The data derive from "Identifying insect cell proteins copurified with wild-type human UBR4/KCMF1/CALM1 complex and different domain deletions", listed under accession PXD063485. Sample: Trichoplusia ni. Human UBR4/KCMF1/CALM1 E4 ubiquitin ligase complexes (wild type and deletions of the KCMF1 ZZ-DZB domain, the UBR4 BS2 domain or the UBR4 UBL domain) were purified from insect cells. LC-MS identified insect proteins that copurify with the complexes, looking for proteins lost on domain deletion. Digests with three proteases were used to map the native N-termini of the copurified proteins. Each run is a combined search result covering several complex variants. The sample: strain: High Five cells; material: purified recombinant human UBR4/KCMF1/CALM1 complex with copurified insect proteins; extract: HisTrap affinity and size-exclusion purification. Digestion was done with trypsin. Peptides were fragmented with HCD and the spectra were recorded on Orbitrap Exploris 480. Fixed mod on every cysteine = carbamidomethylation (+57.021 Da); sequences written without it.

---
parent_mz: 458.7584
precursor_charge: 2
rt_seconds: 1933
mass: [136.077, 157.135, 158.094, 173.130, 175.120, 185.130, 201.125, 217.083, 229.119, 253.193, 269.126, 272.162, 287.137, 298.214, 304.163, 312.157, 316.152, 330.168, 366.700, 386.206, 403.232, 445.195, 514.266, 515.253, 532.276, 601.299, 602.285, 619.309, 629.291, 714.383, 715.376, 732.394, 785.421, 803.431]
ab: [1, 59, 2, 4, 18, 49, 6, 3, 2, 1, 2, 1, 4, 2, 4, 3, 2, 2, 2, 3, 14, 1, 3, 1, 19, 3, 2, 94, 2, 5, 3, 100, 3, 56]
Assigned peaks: [(175.120, "y1"), (304.163, "y2"), (403.232, "y3"), (532.276, "y4"), (619.309, "y5"), (732.394, "y6"), (366.700, "y6(2+)"), (803.431, "y7"), (185.130, "b2"), (298.214, "b3"), (158.094, "y1-17"), (287.137, "y2-17"), (386.206, "y3-17"), (514.266, "y4-18"), (515.253, "y4-17"), (601.299, "y5-18"), (602.285, "y5-17"), (714.383, "y6-18"), (785.421, "y7-18"), (157.135, "a2"), (173.130, "LS-28 internal"), (201.125, "LS internal"), (217.083, "SE internal"), (229.119, "EV internal"), (272.162, "ALS internal"), (312.157, "LSE-18 internal"), (316.152, "SEV internal"), (330.168, "LSE internal"), (445.195, "SEVE internal")]
Interpretation: LALSEVER (very strong, 99%)
Modified residues: none | Formula: C39H69N11O14 | Monoisotopic mass: 915.5025 Da | Precursor error: -0.3 ppm | Bonds covered: 7 of 7 | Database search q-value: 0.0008 | Source protein: E3 ubiquitin-protein ligase (LOC113498820, A0A7E5W2M6) | Organism: Trichoplusia ni | Neutral mass: 915.502 Da